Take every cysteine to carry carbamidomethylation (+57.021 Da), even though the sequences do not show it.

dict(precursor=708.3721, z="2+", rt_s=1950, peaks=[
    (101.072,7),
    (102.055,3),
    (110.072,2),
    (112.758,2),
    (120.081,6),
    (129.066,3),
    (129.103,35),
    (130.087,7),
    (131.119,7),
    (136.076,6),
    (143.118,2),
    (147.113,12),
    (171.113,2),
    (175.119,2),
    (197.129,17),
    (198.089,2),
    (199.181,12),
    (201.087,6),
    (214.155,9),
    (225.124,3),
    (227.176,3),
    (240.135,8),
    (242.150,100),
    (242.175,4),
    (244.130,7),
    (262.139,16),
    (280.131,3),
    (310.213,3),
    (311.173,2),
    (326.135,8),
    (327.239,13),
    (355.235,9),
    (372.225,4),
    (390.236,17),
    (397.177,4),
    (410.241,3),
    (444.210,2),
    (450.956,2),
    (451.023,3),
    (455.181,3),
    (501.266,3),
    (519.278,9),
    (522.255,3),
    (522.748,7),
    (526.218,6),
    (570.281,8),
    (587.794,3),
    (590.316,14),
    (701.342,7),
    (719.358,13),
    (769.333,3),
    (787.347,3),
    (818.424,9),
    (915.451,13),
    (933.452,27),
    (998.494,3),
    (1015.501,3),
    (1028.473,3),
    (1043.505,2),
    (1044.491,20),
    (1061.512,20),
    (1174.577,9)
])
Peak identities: a2 at 101.072 | imm(E) at 102.055 | b2 at 129.066 | y1-H2O at 129.103 | y1-NH3 at 130.087 | internal GL-CO at 143.118 | y1 at 147.113 | internal GL at 171.113 | internal LL-CO at 199.181 | internal EA at 201.087 | a3 at 214.155 | internal LL at 227.176 | b3 at 242.150 | y2-H2O at 244.130 | y2 at 262.139 | a4 at 327.239 | b4 at 355.235 | y3-H2O at 372.225 | y3 at 390.236 | internal AEKD at 444.210 | y4-H2O at 501.266 | y4 at 519.278 | y9-H2O^2 at 522.255 | y9-NH3^2 at 522.748 | y5 at 590.316 | y6-H2O at 701.342 | y6 at 719.358 | y7 at 818.424 | y8-H2O at 915.451 | y8 at 933.452 | y9-H2O at 1043.505 | y9-NH3 at 1044.491 | y9 at 1061.512
Assignment: AGLLQS[Formyl]VEAEKDK
Probability: 90%
Error: -0.5 ppm | Intensity explained: 76% | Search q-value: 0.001 | Species: Homo sapiens

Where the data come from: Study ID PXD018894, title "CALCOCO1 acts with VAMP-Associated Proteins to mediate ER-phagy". Origin (species): Homo sapiens. Sample details: strain: Flp-In T-REx HEK293; material: cell lysate; genotype: stable expression of EGFP-CALCOCO1; treatment: bait: EGFP-CALCOCO1; extract: GFP immunoprecipitate. The protease used was trypsin. Run on Q Exactive, fragmented with HCD.